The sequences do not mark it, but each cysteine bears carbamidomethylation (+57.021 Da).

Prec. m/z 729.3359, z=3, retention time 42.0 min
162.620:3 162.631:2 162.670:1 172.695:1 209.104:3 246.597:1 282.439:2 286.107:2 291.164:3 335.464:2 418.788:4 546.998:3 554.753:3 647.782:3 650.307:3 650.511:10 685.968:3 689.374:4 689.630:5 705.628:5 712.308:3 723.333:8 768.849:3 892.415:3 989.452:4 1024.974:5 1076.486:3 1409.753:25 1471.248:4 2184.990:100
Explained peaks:
291.164: y3+
650.307: y7+
989.452: y18++
1024.974: y19++
209.104: b2+
554.753: b9++
647.782: b11++
712.308: b12++
768.849: b13++
723.333: p-H2O+++
Matches:
1) HAEQERDELADEISNSASGK, probability 90%
Formula: C87H140N28O38 | Calculated mass: 2184.9883 Da | Cleavages seen: 7 of 19 | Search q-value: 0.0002 | Neutral mass: 2184.986 Da

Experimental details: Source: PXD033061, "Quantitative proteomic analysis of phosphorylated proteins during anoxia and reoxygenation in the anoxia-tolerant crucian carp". Sample organism: Carassius carassius. Recorded for this sample: material: brain; extract: phosphopeptides (TiO2 enrichment). The digesting enzyme was trypsin. The mass spectrometer used for acquisition was Q Exactive.